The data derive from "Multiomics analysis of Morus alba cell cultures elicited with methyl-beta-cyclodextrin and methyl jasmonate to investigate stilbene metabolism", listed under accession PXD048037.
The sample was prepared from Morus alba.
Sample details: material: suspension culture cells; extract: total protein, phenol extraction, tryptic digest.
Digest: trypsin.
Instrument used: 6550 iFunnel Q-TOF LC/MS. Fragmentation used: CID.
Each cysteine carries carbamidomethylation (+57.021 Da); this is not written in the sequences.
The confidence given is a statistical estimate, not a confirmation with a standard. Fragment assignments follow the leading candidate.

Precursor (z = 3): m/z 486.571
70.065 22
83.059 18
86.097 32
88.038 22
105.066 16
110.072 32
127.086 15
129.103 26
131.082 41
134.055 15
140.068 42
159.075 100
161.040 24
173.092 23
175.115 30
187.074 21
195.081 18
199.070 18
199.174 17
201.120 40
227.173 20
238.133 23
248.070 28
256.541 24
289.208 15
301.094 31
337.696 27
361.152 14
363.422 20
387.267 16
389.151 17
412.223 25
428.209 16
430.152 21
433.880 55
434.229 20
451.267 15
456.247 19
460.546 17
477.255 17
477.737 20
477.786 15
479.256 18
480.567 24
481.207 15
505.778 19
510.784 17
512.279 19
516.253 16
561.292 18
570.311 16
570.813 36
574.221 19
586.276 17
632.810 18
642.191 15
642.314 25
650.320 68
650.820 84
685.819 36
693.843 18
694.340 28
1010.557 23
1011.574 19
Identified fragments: y4 at 512.279, y8²⁺ at 456.247, y9 +V at 1010.557, y9²⁺ at 505.778, y10²⁺ +E at 570.311, y11²⁺ +C at 650.320, y11³⁺ at 433.880, y12²⁺ +S at 693.843, b2 +AS at 159.075, y10-H2O²⁺ at 561.292, b3-H2O at 301.094, a2 at 131.082, precursor-H2O³⁺ at 480.567, int TLHV at 451.267, int LHVE at 479.256, Imm-L/I at 86.097, Imm-H at 110.072, y11²⁺ M+1 at 650.820, y12²⁺ M+1 at 694.340
Call: ASCEVNATLHVEK 98%
Chemical formula: C60H100N18O22S
Calculated mass: 1456.6980 Da
Intensity explained: 41%
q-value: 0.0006
Neutral mass: 1456.691 Da